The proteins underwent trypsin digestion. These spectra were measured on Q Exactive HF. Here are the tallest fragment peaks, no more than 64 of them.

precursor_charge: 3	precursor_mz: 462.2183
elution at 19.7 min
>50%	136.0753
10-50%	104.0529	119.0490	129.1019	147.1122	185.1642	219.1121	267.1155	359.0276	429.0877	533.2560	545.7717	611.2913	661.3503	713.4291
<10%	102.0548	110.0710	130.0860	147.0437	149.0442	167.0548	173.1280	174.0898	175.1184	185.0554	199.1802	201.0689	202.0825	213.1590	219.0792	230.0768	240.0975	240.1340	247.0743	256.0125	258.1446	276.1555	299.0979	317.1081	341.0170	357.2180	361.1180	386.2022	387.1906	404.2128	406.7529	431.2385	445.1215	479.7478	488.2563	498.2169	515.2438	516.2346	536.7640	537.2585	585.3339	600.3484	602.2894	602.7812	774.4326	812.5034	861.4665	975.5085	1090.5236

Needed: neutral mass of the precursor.
1383.633 Da, where the mass equals 3 times (m/z − 1.00728).

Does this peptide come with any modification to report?
No modifications to list.

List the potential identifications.
YMDNSLKEQEK
Match probability: 99%

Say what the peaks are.
147.1122 is y1; 276.1555 is y2; 404.2128 is y3; 533.2560 is y4; 661.3503 is y5; 774.4326 is y6; 861.4665 is y7; 431.2385 is y7^2+; 975.5085 is y8; 488.2563 is y8^2+; 545.7717 is y9^2+; 611.2913 is y10^2+; 129.1019 is y1-H2O; 130.0860 is y1-NH3; 258.1446 is y2-H2O; 386.2022 is y3-H2O; 387.1906 is y3-NH3; 515.2438 is y4-H2O; 516.2346 is y4-NH3; 479.7478 is y8-NH3^2+; 536.7640 is y9-H2O^2+; 537.2585 is y9-NH3^2+; 602.2894 is y10-H2O^2+; 602.7812 is y10-NH3^2+; 267.1155 is a2; 202.0825 is NS internal; 219.0792 is MD-CO internal; 230.0768 is DN internal; 247.0743 is MD internal; 299.0979 is DNS-H2O internal; 317.1081 is DNS internal; 361.1180 is MDN internal; 102.0548 is imm(E); 104.0529 is imm(M); 136.0753 is imm(Y)